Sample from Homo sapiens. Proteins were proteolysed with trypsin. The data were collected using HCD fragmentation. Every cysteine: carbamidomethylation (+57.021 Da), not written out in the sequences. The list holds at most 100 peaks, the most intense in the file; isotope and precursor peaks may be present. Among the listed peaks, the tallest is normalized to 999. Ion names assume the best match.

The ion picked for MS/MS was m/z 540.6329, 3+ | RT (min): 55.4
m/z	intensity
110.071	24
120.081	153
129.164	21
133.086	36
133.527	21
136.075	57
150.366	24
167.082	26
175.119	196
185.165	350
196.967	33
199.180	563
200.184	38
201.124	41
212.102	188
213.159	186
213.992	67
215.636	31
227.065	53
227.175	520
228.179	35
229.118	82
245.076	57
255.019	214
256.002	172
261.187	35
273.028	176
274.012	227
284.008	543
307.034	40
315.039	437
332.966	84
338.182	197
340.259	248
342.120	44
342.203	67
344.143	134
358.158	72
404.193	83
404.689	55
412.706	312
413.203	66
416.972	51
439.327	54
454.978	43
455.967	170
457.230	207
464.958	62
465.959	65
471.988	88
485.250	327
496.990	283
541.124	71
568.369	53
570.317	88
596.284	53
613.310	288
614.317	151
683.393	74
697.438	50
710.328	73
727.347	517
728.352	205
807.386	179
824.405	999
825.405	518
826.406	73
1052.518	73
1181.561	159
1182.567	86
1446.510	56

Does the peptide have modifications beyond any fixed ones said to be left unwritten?
No reportable modification.

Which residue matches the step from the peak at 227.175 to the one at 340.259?
The separation is 113.084, consistent with leucine or isoleucine (L/I) at residue mass 113.084.

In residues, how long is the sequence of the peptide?
It contains 13 residues.

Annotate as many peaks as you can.
y1	175.119
y2	338.182
y3	485.250
y4	613.310
y5	727.347
y6	824.405
y6^2	412.706
y8	1052.518
y9	1181.561
b2	227.175
b3	340.259
b4	439.327
b5	568.369
b6	683.393
y4-NH3	596.284
y5-NH3	710.328
y6-NH3^2	404.193
a2	199.180
int(LV-CO)	185.165
int(VE-CO)	201.124
int(PN)	212.102
int(LV)	213.159
int(ED-H2O)	227.065
int(VE)	229.118
int(ED)	245.076
int(LVE)	342.203
int(VED)	344.143
int(EDL)	358.158
int(LVED)	457.230
immonium F	120.081
immonium Y	136.075
a2+i	200.184
b2+i	228.179
y6^2+i	413.203
y4+i	614.317
y5+i	728.352
y6+i	825.405
y6+2i	826.406
y9+i	1182.567

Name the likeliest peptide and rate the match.
1. IILVEDLPNQFYR: 99%

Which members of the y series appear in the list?
y1, y2, y3, y4, y5, y6, y8 and y9.

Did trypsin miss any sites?
Missed sites: 0.

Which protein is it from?
Cell cycle checkpoint protein RAD17 (RAD17, O75943), residues 222 to 234.

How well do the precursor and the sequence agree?
By calculation the m/z is 540.6312, which means an error of +3.1 ppm.